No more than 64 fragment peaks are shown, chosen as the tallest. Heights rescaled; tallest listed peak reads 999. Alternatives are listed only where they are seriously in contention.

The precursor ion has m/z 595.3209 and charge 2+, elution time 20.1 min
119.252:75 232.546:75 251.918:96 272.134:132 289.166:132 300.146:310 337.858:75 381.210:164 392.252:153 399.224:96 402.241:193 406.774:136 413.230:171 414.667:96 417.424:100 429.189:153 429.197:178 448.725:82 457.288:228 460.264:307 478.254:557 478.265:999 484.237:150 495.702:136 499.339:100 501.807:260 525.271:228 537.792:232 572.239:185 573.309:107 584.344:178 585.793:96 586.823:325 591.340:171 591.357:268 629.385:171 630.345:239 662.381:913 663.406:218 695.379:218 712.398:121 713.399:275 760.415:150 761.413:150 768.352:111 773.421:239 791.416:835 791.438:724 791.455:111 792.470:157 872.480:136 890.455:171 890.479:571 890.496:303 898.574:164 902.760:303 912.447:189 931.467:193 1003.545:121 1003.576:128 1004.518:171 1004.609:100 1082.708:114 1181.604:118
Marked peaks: [(381.210, "y3 +YAK"), (478.265, "y4 +P"), (591.357, "y5 +L"), (662.381, "y6 +A"), (791.438, "y7 +E"), (890.496, "y8 +V"), (1003.576, "y9 +L"), (399.224, "b4"), (712.398, "b7 +EAL"), (773.421, "y7-H2O"), (872.480, "y8-H2O"), (586.823, "prec-NH3++")]
Candidate peptides:
1. GELVEALPYAK [0.99]
Modifications: none | Theoretical neutral mass: 1188.6390 Da | Precursor mass error: -9.9 ppm | Intensity explained: 31% | Bonds covered: 7 of 10 | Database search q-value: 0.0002 | Taxon: Caulobacter vibrioides | Precursor neutral mass: 1188.627 Da | Stretches of unproven order: G1-E2, Y9-K11

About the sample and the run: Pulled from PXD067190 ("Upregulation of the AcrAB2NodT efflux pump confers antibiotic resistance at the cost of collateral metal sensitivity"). The sample analysed here came from Caulobacter vibrioides. The study asks what physiological cost comes from constitutive upregulation of the AcrAB2NodT efflux pump in a Caulobacter vibrioides tipR deletion mutant, which is sensitive to copper and other transition metals. Whole-cell proteomes of exponential-phase cultures, treated with copper for one hour, were analysed by LC-MS/MS. The sample: material: whole cells (total protein fraction). The peptides come from proteins digested with trypsin. Instrument used: timsTOF Pro.